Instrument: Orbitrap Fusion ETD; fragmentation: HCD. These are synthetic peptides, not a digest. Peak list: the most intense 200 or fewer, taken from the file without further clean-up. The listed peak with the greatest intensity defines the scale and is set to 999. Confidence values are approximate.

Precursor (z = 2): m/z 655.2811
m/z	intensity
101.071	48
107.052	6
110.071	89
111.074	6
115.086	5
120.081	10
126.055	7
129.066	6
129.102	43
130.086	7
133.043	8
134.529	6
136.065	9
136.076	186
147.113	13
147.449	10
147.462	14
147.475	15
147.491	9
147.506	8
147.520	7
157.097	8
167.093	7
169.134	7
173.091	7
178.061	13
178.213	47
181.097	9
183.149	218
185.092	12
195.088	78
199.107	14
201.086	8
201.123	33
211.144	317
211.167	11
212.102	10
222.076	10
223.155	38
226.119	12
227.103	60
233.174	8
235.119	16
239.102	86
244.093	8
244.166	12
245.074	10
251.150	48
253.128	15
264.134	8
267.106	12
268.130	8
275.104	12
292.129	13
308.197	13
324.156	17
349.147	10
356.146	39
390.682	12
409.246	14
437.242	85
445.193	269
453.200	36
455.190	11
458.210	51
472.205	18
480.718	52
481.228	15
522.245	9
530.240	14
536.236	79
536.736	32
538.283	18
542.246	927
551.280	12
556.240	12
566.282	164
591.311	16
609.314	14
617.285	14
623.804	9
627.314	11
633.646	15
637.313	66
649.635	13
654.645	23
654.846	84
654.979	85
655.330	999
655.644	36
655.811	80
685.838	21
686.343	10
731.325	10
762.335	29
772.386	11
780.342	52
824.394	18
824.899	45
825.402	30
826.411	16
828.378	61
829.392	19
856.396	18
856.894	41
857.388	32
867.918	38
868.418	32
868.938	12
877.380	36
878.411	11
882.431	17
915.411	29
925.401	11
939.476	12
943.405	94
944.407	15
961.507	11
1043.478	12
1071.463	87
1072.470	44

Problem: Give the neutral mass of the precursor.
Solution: Evaluating 2 × (m/z − 1.00728) gives 1308.548 Da.

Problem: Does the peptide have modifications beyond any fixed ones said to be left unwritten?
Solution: No, nothing to report.

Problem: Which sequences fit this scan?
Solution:
* GHPHTSYYQYG	90%

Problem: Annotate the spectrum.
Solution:
136.076: Y immonium
943.405: b8
110.071: H immonium
1071.463: b9
239.102: y2
536.236: b9++
195.088: b2
780.342: b7
101.071: Q immonium
1072.470: b9 iso1
536.736: b9++ iso1
915.411: a8
762.335: b7-H2O
472.205: b8++
944.407: b8 iso1
617.285: b6
1043.478: a9
925.401: b8-H2O
349.147: y3-H2O
167.093: a2
111.074: H immonium iso1

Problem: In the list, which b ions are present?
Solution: b2, b6, b7, b8 and b9.

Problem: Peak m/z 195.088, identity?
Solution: That's b2 at m/z 195.088, in other words the first 2 residues (GH), charge 1+.

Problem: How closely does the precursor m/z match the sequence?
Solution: By calculation the m/z is 655.2835, which means an error of -3.6 ppm.

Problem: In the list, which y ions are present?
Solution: y2.